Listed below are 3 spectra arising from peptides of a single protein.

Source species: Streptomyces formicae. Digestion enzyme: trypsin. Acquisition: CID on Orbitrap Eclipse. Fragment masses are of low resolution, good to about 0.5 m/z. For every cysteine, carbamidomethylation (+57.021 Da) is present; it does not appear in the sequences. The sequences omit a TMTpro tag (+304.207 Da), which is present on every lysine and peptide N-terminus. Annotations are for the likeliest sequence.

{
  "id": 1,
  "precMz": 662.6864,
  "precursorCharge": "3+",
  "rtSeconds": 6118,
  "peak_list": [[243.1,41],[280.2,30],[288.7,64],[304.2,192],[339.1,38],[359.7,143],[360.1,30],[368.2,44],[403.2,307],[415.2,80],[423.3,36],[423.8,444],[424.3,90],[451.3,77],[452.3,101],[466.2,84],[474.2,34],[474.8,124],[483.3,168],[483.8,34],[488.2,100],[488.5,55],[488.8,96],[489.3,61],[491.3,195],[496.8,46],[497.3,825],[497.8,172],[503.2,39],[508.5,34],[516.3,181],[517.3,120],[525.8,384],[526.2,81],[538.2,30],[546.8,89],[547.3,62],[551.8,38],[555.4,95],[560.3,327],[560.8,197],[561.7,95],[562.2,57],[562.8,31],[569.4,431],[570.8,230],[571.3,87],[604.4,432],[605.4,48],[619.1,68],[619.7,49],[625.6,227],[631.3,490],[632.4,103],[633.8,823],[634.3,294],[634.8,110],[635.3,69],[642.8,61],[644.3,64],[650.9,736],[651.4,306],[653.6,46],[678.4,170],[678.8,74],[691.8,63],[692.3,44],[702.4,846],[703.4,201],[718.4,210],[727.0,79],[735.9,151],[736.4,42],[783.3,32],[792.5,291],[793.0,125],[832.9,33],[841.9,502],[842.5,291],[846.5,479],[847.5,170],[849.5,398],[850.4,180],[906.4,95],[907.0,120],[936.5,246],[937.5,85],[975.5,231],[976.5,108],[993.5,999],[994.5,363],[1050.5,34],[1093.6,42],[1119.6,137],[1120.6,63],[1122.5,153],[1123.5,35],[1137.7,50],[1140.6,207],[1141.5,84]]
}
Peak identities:
304.2,y2
403.2,y3
491.3,b1
497.3,y9 2+
516.3,y4
560.3,b7-H2O 2+
569.4,b7 2+
570.8,y10 2+
604.4,b2
605.4,b2 M+1
631.3,y5
632.4,y5 M+1
633.8,b8-H2O 2+
642.8,b8 2+
678.4,b9 2+
691.8,y12 2+
702.4,y6
703.4,y6 M+1
718.4,b3
735.9,b10 2+
792.5,b11 2+
841.9,b12 2+
846.5,b4
847.5,b4 M+1
849.5,y7
850.4,y7 M+1
906.4,b13 2+
936.5,y8
937.5,y8 M+1
975.5,b5-H2O or y9-H2O
993.5,y9 or b5
1050.5,b6
1119.6,b7-H2O
1122.5,y10-H2O
1137.7,b7
1140.6,y10
1141.5,y10 M+1
Top hit: WINQFGSFADLVER (confidence 0.99)

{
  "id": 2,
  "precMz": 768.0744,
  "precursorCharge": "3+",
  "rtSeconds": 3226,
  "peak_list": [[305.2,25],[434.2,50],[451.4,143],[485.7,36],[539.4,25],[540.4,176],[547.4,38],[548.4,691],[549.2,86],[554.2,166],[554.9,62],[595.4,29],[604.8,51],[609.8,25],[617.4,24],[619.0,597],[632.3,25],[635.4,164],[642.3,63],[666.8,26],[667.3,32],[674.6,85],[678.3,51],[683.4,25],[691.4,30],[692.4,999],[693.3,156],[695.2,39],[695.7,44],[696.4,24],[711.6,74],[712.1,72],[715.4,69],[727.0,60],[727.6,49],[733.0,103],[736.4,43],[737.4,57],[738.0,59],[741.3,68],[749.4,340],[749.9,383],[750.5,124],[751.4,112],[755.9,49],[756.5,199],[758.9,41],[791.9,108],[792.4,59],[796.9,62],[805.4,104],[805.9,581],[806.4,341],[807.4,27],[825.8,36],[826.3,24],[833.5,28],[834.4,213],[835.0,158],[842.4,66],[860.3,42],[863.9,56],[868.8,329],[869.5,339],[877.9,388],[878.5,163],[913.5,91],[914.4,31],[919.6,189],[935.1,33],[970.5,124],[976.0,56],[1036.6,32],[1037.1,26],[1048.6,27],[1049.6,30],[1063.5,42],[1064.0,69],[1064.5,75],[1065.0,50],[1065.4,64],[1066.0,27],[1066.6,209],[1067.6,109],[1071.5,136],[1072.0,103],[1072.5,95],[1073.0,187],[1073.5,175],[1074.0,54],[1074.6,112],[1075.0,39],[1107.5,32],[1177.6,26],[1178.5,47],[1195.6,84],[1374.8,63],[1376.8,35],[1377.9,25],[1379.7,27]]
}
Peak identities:
434.2,b1
451.4,y1
548.4,y2
549.2,y2 M+1
554.2,b8 2+
617.4,y3-H2O
619.0,b9 2+
635.4,y3
642.3,b3
666.8,y9 2+
692.4,y4 or b10 2+
749.4,b11 2+
805.4,y5
805.9,b12 2+
834.4,b13 2+
842.4,b5
877.9,b14 2+
913.5,b6
914.4,b6 M+1
919.6,y6
935.1,y15 2+
970.5,b7
1048.6,y7-H2O
1049.6,y7-NH3
1066.6,y7
1067.6,y7 M+1
1107.5,b8
1195.6,y8
Top hit: EAHEAAGHEFNLGSPK (confidence 0.99)

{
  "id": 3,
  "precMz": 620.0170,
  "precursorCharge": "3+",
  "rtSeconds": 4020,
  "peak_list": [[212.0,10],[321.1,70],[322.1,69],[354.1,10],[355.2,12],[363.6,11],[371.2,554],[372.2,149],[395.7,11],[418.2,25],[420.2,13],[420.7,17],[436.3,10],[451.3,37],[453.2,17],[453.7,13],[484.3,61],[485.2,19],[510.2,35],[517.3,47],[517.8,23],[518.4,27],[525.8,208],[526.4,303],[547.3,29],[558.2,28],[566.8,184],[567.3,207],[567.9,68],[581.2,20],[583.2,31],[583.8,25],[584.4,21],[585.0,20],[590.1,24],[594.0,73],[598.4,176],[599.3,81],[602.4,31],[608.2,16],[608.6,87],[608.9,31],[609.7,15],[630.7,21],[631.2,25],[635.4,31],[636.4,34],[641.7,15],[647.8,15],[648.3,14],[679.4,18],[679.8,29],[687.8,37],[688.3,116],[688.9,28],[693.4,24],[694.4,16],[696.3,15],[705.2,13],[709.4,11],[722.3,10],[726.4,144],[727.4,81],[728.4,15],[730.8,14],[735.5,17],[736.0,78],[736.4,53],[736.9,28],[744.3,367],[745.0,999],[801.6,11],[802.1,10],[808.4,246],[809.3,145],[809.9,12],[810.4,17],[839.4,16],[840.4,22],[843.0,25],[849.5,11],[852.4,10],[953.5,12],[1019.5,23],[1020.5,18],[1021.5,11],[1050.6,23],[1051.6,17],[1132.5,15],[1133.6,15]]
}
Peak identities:
371.2,y3
372.2,y3 M+1
418.2,b1
484.3,y4
485.2,y4 M+1
510.2,b7 2+
525.8,y9 2+
567.3,b8 2+
598.4,y5
599.3,y5 M+1
688.3,b10 2+
693.4,b4
726.4,y6
727.4,y6 M+1
744.3,b11 2+
808.4,b5
809.3,b5 M+1
1019.5,b7
1020.5,b7 M+1
1050.6,y9
1051.6,y9 M+1
Top hit: LSSTDPNLQNIPVR (confidence 0.99)

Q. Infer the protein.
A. DNA polymerase I (polA, A0A291Q672).

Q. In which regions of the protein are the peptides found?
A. WINQFGSFADLVER (225-238), EAHEAAGHEFNLGSPK (553-568), LSSTDPNLQNIPVR (652-665).

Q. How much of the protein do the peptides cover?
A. 44 of 913 residues covered (5%).